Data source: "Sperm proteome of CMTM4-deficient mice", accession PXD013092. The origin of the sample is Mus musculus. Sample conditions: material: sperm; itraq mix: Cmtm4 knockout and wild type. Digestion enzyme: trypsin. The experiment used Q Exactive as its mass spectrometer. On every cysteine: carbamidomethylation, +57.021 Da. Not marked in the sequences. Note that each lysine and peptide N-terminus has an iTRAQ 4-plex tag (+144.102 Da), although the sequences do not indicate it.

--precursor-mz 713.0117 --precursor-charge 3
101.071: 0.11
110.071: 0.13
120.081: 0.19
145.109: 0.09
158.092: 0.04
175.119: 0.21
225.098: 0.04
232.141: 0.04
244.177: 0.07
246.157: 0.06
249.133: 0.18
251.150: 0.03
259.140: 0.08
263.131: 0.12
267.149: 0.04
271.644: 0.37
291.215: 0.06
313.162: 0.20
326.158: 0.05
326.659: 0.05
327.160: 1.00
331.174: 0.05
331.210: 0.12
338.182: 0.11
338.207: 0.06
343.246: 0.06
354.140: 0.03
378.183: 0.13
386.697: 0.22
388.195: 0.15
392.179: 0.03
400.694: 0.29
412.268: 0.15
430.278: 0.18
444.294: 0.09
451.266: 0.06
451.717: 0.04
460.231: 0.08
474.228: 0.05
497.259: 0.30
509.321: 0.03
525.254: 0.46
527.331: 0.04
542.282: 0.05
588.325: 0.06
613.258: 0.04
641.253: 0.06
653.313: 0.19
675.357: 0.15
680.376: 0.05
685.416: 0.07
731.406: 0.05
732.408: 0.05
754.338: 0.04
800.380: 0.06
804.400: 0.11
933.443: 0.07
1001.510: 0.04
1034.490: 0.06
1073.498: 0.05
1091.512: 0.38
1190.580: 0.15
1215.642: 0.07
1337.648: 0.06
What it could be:
1) GEGHQFFVGTEESHIYR (0.99)
Modified residues: only the fixed ones; Elemental formula: C93[13C]3H137N26[15N]O29; Calculated mass: 2136.0147 Da; Precursor mass error: -0.6 ppm; Bond coverage: 15 of 16; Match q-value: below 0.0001; Species: Mus musculus
Peaks accounted for:
- 101.07: immonium Q
- 110.07: immonium H
- 120.08: immonium F
- 145.11: cleaved tag
- 158.09: y1-NH3
- 175.12: y1
- 225.10: int. SH
- 251.15: int. HI
- 263.13: b4^2+
- 313.16: b2-H2O
- 327.16: b5^2+
- 331.17: b2
- 338.18: y2
- 354.14: int. ESH
- 388.20: b3
- 392.18: b6-NH3^2+
- 400.69: b6^2+
- 451.27: y3
- 474.23: b7^2+
- 497.26: a4
- 525.25: b4
- 588.33: y4
- 653.31: b5
- 675.36: y5
- 800.38: b6
- 804.40: y6
- 933.44: y7
- 1034.49: y8
- 1073.50: y9-H2O
- 1091.51: y9
- 1190.58: y10
- 1337.65: y11